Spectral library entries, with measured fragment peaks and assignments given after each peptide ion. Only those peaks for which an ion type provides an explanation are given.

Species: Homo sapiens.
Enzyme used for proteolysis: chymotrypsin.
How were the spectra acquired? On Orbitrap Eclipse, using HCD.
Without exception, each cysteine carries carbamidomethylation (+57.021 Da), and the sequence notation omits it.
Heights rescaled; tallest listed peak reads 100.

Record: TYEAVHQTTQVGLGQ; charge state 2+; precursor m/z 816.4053
- 130.050   27 = y1-NH3
- 147.077   43 = y1
- 171.113   11 = internal AV
- 187.071   55 = y2-NH3
- 204.098   100 = y2
- 237.124   46 = a2
- 265.119   21 = b2
- 300.156   16 = y3-NH3
- 317.183   10 = y3
- 327.202   12 = internal VGLG
- 356.193   15 = y4-H2O
- 374.205   14 = y4
- 394.162   11 = b3
- 465.199   18 = b4
- 473.272   13 = y5
- 507.238   11 = b9-H2O^2
- 571.271   15 = b10-H2O^2
- 673.330   11 = a6
- 701.326   29 = b6
- 829.383   40 = b7
- 930.430   30 = b8
- 1013.469   23 = b9-H2O
- 1031.482   24 = b9
- 1141.525   25 = b10-H2O
- 1159.534   46 = b10
- 1258.598   34 = b11
- 1315.623   45 = b12
Reliability: near certain